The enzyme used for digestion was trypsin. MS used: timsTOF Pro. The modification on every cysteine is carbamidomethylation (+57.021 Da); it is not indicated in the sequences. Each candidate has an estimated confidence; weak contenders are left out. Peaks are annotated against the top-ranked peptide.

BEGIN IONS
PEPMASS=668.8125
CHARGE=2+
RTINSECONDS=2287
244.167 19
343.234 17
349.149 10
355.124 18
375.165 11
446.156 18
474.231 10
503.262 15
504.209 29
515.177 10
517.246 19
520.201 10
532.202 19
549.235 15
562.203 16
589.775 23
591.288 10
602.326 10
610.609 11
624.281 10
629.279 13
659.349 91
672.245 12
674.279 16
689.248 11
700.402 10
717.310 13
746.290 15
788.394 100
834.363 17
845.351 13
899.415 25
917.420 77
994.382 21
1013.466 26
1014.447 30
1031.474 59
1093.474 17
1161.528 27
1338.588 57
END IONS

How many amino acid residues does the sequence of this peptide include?
Residues: 12.

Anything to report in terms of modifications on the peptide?
No, none.

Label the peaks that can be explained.
244.167 (y2), 343.234 (y3), 503.262 (y4), 602.326 (y5), 659.349 (y6), 788.394 (y7), 1031.474 (y9), 589.775 (y10++), 549.235 (b5), 834.363 (b8), 994.382 (b9), 1093.474 (b10), 899.415 (y8-H2O), 1013.466 (y9-H2O), 1014.447 (y9-NH3), 1161.528 (y10-NH3), 624.281 (y11-H2O++), 532.202 (b5-NH3), 349.149 (int(SFN)), 520.201 (int(FNEE))

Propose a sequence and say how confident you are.
* ASFNEEGVCVPK (confidence 99%)

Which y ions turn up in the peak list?
y2, y3, y4, y5, y6, y7, y9 and y10.

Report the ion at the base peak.
The peak at m/z 788.394 belongs to y7, i.e. the last 7 residues (EGVCVPK), charge 1+.